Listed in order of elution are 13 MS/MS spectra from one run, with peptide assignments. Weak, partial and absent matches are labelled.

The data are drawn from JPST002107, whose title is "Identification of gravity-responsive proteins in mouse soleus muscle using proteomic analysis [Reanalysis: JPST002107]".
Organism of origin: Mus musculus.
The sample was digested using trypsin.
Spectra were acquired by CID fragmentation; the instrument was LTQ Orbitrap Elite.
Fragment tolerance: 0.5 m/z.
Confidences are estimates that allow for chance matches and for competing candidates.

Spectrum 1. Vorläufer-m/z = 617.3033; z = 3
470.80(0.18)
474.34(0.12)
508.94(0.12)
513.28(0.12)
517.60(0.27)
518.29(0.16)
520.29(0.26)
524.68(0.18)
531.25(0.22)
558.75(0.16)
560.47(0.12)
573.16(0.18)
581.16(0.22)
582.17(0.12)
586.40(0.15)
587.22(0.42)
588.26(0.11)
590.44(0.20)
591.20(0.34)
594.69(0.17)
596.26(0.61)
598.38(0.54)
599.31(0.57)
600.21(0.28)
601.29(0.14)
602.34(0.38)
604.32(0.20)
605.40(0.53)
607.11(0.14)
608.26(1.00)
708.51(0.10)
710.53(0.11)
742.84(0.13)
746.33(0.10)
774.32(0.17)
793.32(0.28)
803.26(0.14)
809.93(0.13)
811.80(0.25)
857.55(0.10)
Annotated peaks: none
Best hit: unknown

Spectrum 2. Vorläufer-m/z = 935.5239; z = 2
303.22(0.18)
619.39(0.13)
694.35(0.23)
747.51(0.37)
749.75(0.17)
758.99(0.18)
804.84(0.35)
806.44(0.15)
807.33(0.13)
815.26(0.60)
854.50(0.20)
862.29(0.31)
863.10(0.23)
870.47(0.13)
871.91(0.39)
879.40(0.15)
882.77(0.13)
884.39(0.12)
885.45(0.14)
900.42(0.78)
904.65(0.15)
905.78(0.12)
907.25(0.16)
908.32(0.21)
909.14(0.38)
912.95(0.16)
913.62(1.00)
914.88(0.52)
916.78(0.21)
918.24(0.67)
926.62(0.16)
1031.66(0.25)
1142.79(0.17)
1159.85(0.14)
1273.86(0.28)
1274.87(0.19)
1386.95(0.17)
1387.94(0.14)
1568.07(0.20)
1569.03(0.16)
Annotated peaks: 303.22 is y2, 694.35 is y11++ or b6-NH3, 747.51 is y6, 749.75 is y12-H2O++, 815.26 is y13++, 879.40 is y14++, 926.62 is precursor-H2O++, 1031.66 is y8, 1142.79 is y9-NH3, 1159.85 is y9, 1273.86 is y10, 1274.87 is y10 13C, 1386.95 is y11, 1387.94 is y11 13C, 1568.07 is b13, 1569.03 is b13 13C
Best hit: IQLELNQVK(cam)SEIDRK (65%); alternatively another sequence or form (35%)

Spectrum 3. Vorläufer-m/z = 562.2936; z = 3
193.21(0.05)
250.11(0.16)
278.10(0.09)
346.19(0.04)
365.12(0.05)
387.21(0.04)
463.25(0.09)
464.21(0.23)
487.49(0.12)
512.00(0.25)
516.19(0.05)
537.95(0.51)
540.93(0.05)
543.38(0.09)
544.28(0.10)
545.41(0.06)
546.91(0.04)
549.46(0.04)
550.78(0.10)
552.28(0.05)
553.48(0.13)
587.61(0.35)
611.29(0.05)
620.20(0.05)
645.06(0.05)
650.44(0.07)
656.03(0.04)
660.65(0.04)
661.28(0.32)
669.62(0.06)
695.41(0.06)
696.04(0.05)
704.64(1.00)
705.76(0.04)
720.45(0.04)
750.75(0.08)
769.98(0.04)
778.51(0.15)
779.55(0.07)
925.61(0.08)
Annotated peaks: 250.11 is a2, 278.10 is b2, 365.12 is b3, 387.21 is y3, 487.49 is y8++, 512.00 is b4, 516.19 is y4, 537.95 is y9++, 587.61 is y10++, 611.29 is b5, 661.28 is y11++, 704.64 is y12++
Best hit: (cam)-GYSFVTTAEREIVR (70%); alternatively another sequence or form (30%)

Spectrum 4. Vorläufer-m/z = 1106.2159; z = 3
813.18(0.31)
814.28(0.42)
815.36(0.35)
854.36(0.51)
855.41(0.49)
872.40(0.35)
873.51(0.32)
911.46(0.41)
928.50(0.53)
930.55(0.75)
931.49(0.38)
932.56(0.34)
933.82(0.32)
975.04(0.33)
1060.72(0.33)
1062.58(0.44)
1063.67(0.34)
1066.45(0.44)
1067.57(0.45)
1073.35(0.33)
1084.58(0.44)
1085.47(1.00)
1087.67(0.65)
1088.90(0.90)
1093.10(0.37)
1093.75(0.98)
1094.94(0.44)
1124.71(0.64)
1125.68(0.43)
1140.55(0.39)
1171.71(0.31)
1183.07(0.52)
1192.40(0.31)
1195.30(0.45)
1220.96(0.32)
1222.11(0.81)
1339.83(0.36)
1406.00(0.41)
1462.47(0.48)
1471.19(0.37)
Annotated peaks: 928.50 is b7, 930.55 is y9, 931.49 is y9 13C, 1060.72 is y20++, 1140.55 is b9, 1171.71 is y11, 1195.30 is y23++, 1406.00 is y13
Best hit: (cam)-QREEQAEPDGTEVADKAAYLQGLNSADLLK (35%); alternatively another sequence or form (65%)

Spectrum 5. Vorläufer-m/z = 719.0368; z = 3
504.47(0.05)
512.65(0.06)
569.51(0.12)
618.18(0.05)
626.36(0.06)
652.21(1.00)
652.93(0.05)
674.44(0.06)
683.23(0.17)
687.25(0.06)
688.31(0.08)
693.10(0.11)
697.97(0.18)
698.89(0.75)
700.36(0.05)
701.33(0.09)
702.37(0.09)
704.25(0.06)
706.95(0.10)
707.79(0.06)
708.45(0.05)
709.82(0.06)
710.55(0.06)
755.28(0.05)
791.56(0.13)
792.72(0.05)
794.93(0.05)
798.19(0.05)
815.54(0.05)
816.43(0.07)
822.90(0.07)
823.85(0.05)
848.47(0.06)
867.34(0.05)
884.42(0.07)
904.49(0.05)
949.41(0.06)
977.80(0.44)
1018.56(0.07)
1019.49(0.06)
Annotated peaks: 569.51 is b10++, 652.21 is y12++, 683.23 is b12++, 708.45 is y13++, 791.56 is y7, 792.72 is y7 13C, 848.47 is b15++, 904.49 is y8, 1018.56 is y9
Best hit: (cam)-LNKDDPIGNINLAMEIAEK (25%); alternatively LNK(cam)DDPIGNINLAMEIAEK (10%); alternatively another sequence or form (65%)
Localization is not certain.

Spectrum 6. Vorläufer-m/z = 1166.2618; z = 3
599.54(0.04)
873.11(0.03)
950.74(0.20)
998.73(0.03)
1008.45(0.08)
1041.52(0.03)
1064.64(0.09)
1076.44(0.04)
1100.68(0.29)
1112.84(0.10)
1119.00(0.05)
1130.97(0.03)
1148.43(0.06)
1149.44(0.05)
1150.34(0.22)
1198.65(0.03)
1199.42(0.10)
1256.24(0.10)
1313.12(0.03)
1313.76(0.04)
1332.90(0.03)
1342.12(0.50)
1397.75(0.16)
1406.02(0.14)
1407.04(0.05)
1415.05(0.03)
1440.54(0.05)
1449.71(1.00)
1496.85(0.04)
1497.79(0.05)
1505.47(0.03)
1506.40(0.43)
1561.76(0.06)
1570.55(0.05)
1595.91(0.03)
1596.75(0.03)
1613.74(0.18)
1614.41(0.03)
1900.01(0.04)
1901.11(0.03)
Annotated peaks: 599.54 is b6, 873.11 is y15++, 950.74 is y17++, 1008.45 is y18++, 1064.64 is y9-NH3, 1076.44 is y30+++, 1100.68 is y20++, 1119.00 is y31+++, 1150.34 is y21++, 1198.65 is b12, 1199.42 is y22++ or b24-H2O++, 1256.24 is y23++, 1342.12 is y25++, 1406.02 is y26++, 1449.71 is y27++, 1506.40 is y28++, 1570.55 is y29++, 1596.75 is b16, 1613.74 is y30++ or y14-NH3
Best hit: AAQSQLSQGDLVVAIDGVNTDTMTHLEAQN(deam)KIK (60%); alternatively AAQSQLSQGDLVVAIDGVNTDTMTHLEAQ(deam)NKIK (20%); alternatively AAQSQLSQGDLVVAIDGVN(deam)TDTMTHLEAQNKIK (15%)
Localization is not certain.
Taxon: Mus musculus

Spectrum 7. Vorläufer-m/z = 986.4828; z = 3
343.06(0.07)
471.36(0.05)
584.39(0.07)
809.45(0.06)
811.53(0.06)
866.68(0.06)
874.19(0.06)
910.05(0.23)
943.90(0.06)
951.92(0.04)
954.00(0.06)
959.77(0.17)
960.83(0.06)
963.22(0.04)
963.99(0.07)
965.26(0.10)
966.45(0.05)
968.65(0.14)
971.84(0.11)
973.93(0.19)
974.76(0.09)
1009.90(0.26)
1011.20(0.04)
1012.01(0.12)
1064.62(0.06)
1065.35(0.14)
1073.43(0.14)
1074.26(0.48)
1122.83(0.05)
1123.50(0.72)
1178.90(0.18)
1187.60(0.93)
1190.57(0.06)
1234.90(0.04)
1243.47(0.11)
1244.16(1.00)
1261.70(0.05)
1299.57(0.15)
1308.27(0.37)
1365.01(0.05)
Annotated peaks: 343.06 is b3, 471.36 is b4, 584.39 is b5, 809.45 is y14++, 811.53 is b7, 874.19 is y15++, 965.26 is y17-H2O++, 973.93 is y17++, 1009.90 is y18++, 1065.35 is y19-H2O++, 1074.26 is y19++, 1123.50 is y20++, 1178.90 is y21-H2O++, 1187.60 is y21++, 1190.57 is y9, 1244.16 is y22++, 1261.70 is y10, 1299.57 is y23-H2O++ or y23-NH3++, 1308.27 is y23++, 1365.01 is y24++
Best hit: NDLQLQVQ(deam)AEAEGLADAEERC(cam)DQLIK (50%); alternatively NDLQLQVQAEAEGLADAEERC(cam)DQ(deam)LIK (10%); alternatively NDLQLQ(deam)VQAEAEGLADAEERC(cam)DQLIK (5%); alternatively another sequence or form (35%)
Localization is not certain.

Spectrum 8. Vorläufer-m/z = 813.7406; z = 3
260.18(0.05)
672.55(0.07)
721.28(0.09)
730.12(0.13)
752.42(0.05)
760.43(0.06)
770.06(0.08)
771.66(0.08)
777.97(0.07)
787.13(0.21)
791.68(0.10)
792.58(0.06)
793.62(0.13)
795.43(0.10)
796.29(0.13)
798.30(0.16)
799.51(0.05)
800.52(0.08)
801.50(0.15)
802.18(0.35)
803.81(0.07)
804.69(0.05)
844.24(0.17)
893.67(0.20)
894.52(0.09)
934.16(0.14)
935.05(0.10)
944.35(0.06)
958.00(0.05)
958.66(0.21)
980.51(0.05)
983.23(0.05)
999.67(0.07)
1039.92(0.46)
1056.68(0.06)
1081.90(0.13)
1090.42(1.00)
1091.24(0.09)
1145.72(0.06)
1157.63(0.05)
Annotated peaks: 672.55 is y6, 721.28 is b12++ or y13-H2O++, 752.42 is b6, 760.43 is b13-H2O++, 771.66 is y7, 777.97 is y14-H2O++, 787.13 is y14++, 844.24 is y15++, 958.66 is y17++, 980.51 is b8, 999.67 is y9, 1039.92 is y18++, 1056.68 is y10, 1090.42 is b19++ or y19++, 1145.72 is y20-H2O++
Best hit: MQTYEVDLN(deam)KC(cam)GPMVLDALIK (90%); alternatively MQTYEVDLNKC(cam)GPMVLDALIK selected as M+1 (5%)
A deamidated peptide is hard to tell from a heavier isotope of the unmodified one.
Backbone bonds with an ion: 9 of 20 | Taxon: Mus musculus

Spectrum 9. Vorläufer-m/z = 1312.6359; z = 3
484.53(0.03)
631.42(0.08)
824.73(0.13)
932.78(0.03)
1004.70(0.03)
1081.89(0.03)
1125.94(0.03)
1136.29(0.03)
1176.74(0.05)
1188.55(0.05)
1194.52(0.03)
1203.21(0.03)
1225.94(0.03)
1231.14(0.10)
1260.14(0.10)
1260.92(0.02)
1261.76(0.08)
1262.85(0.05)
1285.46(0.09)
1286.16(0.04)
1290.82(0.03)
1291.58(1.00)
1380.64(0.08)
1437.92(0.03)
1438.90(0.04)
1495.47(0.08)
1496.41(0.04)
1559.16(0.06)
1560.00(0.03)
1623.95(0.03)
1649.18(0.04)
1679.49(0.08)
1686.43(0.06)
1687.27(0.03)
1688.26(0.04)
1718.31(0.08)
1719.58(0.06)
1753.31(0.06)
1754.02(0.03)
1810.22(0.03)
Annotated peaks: 631.42 is y10++, 824.73 is y14++, 1176.74 is b10, 1194.52 is y21-H2O++, 1260.14 is y22++, 1261.76 is y10, 1262.85 is y10 13C, 1380.64 is y24++, 1495.47 is y26++, 1559.16 is y27++, 1623.95 is y28++, 1718.31 is b30++, 1753.31 is y30++, 1810.22 is y31++
Best hit: M(ox)VALMQEKNDLQLQVQ(deam)SEADSLADAEERC(cam)DQLIK (10%); alternatively M(ox)VALMQEKNDLQLQ(deam)VQSEADSLADAEERC(cam)DQLIK (10%); alternatively M(ox)VALMQEKNDLQ(deam)LQVQSEADSLADAEERC(cam)DQLIK (5%); alternatively another sequence or form (75%)
Localization is not certain.

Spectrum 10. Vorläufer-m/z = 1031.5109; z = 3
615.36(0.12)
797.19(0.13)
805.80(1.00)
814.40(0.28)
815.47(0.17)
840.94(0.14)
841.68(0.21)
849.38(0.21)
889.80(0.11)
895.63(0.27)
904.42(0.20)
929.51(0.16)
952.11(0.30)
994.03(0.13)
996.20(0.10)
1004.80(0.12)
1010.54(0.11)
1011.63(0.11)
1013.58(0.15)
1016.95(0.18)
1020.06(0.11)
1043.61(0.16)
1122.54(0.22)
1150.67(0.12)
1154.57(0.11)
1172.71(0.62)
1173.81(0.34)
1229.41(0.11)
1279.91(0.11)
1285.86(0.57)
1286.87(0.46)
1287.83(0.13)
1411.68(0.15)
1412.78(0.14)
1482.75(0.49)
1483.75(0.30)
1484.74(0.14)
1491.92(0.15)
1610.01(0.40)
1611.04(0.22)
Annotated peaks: 615.36 is y5, 797.19 is y14-H2O++, 805.80 is y14++, 841.68 is y15++, 849.38 is b8, 895.63 is b18-H2O++, 904.42 is b18++, 929.51 is y8, 952.11 is b19-H2O++, 1043.61 is y9, 1122.54 is y21++ or a11, 1150.67 is b11, 1154.57 is y10-H2O, 1172.71 is y10, 1173.81 is y10 13C, 1229.41 is y23++, 1279.91 is y24++, 1285.86 is y11, 1286.87 is y11 13C, 1411.68 is b14, 1412.78 is b14 13C, 1482.75 is b15, 1483.75 is b15 13C
Best hit: YGKDATNVGDEGGFAPN(deam)ILENNEALELLK (60%); alternatively YGKDATNVGDEGGFAPNILENNEALELLK selected as M+1 (10%); alternatively another sequence or form (30%)

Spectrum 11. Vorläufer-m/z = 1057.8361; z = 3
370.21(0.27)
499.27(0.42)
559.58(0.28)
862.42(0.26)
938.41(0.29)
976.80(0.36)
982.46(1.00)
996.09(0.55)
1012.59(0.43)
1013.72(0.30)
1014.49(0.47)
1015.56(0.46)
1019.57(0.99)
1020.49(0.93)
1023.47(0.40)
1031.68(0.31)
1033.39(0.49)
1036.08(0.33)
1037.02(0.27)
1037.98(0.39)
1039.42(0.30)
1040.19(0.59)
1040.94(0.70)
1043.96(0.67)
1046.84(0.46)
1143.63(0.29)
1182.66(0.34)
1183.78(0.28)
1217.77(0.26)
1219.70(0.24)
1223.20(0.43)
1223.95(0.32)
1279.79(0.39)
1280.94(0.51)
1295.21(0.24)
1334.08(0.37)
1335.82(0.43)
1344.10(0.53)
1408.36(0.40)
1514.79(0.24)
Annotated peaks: 976.80 is y18++, 1182.66 is y12 or b20++, 1223.20 is y22++, 1279.79 is y23++, 1334.08 is b11 or y13, 1344.10 is y24++, 1408.36 is y25++
Best hit: DIKEKLC(cam)YVALDFENEMATAASSSSLEK with a sodium ion in place of a proton (+21.982 Da) (unlocalised) (40%); alternatively another sequence or form (60%)

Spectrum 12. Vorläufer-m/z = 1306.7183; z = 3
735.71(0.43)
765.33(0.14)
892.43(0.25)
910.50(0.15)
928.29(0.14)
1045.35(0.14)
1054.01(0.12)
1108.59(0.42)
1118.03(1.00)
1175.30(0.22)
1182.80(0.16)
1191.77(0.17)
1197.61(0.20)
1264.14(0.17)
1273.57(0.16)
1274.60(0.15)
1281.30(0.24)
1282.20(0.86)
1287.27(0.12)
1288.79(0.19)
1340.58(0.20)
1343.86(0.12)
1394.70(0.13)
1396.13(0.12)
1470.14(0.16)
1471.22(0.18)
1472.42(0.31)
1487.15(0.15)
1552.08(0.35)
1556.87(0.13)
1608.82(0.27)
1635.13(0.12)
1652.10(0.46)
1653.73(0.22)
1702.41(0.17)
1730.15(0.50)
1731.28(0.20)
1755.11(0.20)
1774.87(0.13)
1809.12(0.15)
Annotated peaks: 735.71 is y12++, 765.33 is y6, 910.50 is b10-H2O, 928.29 is b10, 1118.03 is y19++, 1182.80 is y32+++, 1281.30 is y22++, 1288.79 is b25++, 1552.08 is y27++, 1608.82 is y28++, 1652.10 is y29++, 1730.15 is y31++, 1755.11 is b33++, 1809.12 is y33++
Best hit: EGNASGVSLLEALDTILPPTRPTDKPLRLPLQDVYK selected as M+1 (40%); alternatively another sequence or form (60%)

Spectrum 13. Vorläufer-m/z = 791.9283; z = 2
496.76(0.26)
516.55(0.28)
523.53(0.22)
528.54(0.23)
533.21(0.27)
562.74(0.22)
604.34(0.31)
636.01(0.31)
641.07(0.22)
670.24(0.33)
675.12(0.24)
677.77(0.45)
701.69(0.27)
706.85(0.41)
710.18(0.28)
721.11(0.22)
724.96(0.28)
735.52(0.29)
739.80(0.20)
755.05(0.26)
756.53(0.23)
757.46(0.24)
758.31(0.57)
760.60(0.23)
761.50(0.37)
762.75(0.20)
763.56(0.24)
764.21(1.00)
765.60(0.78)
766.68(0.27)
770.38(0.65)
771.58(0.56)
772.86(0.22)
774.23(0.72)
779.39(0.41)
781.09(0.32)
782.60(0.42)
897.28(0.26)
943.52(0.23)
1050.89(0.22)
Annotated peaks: none
Best hit: no peptide assigned